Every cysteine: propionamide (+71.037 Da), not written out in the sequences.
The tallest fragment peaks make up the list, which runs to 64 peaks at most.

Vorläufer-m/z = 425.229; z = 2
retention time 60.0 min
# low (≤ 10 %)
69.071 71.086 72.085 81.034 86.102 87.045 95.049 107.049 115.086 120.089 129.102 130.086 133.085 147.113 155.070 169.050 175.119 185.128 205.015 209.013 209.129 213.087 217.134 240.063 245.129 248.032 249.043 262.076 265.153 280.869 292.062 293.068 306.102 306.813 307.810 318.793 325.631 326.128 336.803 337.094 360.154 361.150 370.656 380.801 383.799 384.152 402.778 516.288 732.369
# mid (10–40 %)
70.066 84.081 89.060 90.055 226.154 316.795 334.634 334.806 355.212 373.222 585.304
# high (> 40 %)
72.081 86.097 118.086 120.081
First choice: KPFPDFV - 0.75
Observed mass: 848.443 Da
Assignments: 118.086 = y1, 265.153 = y2, 226.154 = b2, 373.222 = b3, 585.304 = b5, 732.369 = b6, 209.129 = b2-17, 355.212 = b3-18, 213.087 = PD internal, 217.134 = PF-28 internal, 245.129 = PF internal, 360.154 = FPD internal, 70.066 = Imm-P, 72.081 = Imm-V, 84.081 = Imm-K-17, 120.081 = Imm-F

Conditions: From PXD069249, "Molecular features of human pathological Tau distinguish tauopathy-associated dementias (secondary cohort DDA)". In terms of species, the sample is from Homo sapiens. Sample conditions: material: brain tissue, Brodmann area 39; extract: sarkosyl-insoluble fraction; clinical group: Pick's disease. Enzyme: trypsin. Fragmentation was carried out by HCD, with Q Exactive HF as the instrument.